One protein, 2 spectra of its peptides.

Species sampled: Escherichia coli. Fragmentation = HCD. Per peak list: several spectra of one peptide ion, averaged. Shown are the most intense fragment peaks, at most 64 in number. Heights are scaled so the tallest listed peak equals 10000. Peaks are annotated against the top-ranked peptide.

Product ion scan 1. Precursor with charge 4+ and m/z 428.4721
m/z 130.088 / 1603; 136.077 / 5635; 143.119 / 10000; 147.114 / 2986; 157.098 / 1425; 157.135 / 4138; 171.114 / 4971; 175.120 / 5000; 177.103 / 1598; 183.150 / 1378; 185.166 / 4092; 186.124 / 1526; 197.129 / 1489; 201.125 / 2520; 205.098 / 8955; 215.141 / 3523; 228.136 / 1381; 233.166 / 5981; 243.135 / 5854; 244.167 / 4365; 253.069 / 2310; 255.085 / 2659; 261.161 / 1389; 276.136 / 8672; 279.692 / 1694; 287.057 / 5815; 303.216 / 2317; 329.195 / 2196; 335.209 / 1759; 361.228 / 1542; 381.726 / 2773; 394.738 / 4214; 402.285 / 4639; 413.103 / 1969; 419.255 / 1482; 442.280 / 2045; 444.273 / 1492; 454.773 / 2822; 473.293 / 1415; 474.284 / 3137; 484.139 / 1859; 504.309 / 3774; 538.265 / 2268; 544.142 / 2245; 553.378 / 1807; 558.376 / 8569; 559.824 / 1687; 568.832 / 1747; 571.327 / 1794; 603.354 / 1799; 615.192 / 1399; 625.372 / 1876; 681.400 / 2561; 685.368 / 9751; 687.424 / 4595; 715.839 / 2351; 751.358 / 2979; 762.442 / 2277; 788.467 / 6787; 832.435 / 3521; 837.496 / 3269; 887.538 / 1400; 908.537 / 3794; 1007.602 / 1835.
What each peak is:
175.12,y1
177.10,a2
205.10,b2
276.14,b3
279.69,y5++
303.22,y2
335.21,y6-H2O++
394.74,y7++
402.29,y3
444.27,y8++
558.38,y5
687.42,y6
788.47,y7
887.54,y8
Possible peptides: {"FGAIAGC(cam)M(ox)VTEGVVKR": 0.99}

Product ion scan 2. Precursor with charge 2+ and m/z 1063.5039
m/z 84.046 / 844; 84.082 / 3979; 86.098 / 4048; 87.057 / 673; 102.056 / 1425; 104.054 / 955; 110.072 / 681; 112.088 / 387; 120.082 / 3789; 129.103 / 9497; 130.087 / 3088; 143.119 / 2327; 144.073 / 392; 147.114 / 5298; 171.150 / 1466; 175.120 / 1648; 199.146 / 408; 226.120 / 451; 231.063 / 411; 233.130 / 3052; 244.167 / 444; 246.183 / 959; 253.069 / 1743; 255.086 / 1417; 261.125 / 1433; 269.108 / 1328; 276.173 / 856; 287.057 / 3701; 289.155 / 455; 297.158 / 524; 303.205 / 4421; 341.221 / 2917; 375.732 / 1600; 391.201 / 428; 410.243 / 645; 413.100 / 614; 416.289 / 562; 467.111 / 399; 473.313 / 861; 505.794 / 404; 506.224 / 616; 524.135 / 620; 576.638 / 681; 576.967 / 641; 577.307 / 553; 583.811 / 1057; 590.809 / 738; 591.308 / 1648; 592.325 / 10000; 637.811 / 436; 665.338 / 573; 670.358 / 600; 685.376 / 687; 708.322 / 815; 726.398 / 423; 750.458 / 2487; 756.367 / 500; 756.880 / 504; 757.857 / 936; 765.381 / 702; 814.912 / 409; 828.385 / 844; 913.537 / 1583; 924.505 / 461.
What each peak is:
84.05,immonium E-H2O
84.08,immonium K-NH3
86.10,immonium L/I
87.06,immonium N
102.06,immonium E
104.05,immonium M
112.09,immonium R-NH3
120.08,immonium F
129.10,y1-H2O
130.09,y1-NH3
147.11,y1
246.18,y2
276.17,b2
303.21,y3
391.20,b3
416.29,y4
473.31,y5
506.22,b4
637.81,b11++
Possible peptides: {"FKDDVNEVRNGM(ox)ECGIGVK": 0.99}

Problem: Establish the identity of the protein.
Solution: Translation initiation factor IF-2 (infB, P0A705).

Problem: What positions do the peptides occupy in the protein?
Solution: FGAIAGCMVTEGVVKR (809-824), FKDDVNEVRNGMECGIGVK (848-866).

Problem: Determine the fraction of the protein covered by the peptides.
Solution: The covered part amounts to 35 of 890 residues (4%).